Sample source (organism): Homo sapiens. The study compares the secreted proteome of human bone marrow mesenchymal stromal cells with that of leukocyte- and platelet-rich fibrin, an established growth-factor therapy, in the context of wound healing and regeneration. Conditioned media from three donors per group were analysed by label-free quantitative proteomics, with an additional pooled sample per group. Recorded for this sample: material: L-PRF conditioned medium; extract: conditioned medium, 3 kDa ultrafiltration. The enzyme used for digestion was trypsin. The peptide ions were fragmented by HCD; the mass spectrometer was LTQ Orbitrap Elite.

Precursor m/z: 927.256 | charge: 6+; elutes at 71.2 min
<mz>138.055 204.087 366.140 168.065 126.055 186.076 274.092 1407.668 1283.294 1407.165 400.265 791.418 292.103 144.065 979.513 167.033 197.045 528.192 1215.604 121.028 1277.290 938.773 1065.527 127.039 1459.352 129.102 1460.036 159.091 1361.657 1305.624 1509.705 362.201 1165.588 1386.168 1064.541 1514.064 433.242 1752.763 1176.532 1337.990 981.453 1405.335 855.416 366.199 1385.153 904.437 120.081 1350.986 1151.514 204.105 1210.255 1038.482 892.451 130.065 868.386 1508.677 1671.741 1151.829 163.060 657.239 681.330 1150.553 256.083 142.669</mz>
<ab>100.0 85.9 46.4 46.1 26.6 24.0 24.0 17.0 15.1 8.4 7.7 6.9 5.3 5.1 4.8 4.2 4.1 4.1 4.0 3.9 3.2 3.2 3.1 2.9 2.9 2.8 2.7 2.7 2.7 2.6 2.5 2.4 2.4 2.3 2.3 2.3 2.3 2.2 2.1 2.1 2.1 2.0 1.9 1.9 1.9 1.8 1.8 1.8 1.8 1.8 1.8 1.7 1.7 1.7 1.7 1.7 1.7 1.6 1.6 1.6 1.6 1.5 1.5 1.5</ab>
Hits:
- VIATRHSHESQDLRVIDFN[Glycan:HexNAc4Hex5NeuAc1]C[Carbamidomethyl]TTSSVSSALANTK (prob. 90%)
Mods: an N-glycan of composition HexNAc4Hex5NeuAc1 on N19 and carbamidomethylation on C20; Molecular formula: C225H369N53O107S; Matched intensity: 73%; Bonds covered: 7 of 32; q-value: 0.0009; Source protein: Histidine-rich glycoprotein (HRG, P04196); Residues: 107-139
Fragment matches: 120.081 F immonium | 129.102 y1-H2O+ | 138.055 ox HexNAc fragment | 144.065 ox HexNAc fragment | 168.065 ox HexNAc-2H2O | 186.076 ox HexNAc-H2O | 204.087 ox HexNAc | 274.092 ox NeuAc-H2O | 292.103 ox NeuAc | 362.201 y3+ | 366.140 ox HexHexNAc | 433.242 y4+ | 528.192 ox Hex2HexNAc | 657.239 ox HexHexNAcNeuAc | 681.330 b12++ | 791.418 y8+ | 979.513 b17++ | 1064.541 y11+ | 1165.588 y12+ | 1215.604 Y0+++ | 1283.294 Y1+++ | 1350.986 Y2+++ | 1361.657 b12+